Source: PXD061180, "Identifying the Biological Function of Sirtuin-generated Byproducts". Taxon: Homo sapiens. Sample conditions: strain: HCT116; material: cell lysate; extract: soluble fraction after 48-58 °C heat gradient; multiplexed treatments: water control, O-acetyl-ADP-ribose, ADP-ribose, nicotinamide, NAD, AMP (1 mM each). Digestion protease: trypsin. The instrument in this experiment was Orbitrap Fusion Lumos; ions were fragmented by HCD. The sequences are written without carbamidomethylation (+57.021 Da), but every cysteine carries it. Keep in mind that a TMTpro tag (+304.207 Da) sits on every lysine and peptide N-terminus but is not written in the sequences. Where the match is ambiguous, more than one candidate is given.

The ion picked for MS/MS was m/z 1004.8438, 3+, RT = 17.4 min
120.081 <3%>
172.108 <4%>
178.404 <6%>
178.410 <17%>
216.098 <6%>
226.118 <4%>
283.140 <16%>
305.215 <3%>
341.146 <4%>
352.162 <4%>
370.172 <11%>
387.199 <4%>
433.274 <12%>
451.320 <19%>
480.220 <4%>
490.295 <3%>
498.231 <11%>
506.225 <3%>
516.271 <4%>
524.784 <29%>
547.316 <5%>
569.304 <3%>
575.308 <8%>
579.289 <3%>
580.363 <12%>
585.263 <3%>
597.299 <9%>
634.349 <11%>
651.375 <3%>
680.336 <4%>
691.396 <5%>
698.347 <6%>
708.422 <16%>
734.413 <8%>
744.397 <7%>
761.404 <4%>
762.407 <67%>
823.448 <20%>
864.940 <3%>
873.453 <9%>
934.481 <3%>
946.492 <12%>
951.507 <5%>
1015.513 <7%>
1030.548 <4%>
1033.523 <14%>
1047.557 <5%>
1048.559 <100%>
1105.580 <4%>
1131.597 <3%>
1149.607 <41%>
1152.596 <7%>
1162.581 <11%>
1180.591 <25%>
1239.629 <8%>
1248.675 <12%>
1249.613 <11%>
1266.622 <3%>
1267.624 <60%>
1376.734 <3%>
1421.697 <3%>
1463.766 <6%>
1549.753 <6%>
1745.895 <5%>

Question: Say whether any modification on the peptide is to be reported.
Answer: None.

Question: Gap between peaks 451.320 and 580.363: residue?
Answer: Spacing 129.043 -> glutamate (E), residue mass 129.043.

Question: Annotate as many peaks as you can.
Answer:
ion	m/z
y1	451.32
y2	580.36
y3	708.42
y4	823.45
y5	951.51
y6	1048.56
y6^2+	524.78
y7	1149.61
y7^2+	575.31
y8	1248.68
y9	1376.73
y10	1463.77
y13	1745.90
y13^2+	873.45
b1	433.27
b2	490.30
b3	547.32
b4	634.35
b5	762.41
b7	946.49
b8	1033.52
b9	1180.59
b10	1267.62
b12	1421.70
b13	1549.75
y3-NH3	691.40
y5-NH3	934.48
y6-H2O	1030.55
y6-NH3^2+	516.27
y7-H2O	1131.60
y13-NH3^2+	864.94
b5-H2O	744.40
b8-H2O	1015.51
b9-H2O	1162.58
b10-H2O	1249.61
a5	734.41
a9	1152.60
a10	1239.63
internal SQ	216.10
internal QP	226.12
internal PGQ	283.14
internal PQD	341.15
internal GSQP	370.17
internal PGQSQ	498.23
internal PSSFS	506.23
internal PGQSQV	597.30
immonium F	120.08
tag ion	305.22

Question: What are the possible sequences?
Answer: QGGSQPSSFSPGQSQVTPQDQEK, probability 0.99

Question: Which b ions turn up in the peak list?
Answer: b1, b2, b3, b4, b5, b7, b8, b9, b10, b12 and b13.

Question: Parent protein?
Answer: Cleavage stimulation factor subunit 2 tau variant (CSTF2T, Q9H0L4), residues 554 to 576.

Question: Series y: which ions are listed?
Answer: y1, y2, y3, y4, y5, y6, y7, y8, y9, y10 and y13.

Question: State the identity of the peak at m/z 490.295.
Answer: mz=490.295; ion=b2; description=the first 2 residues (QG), charge 1+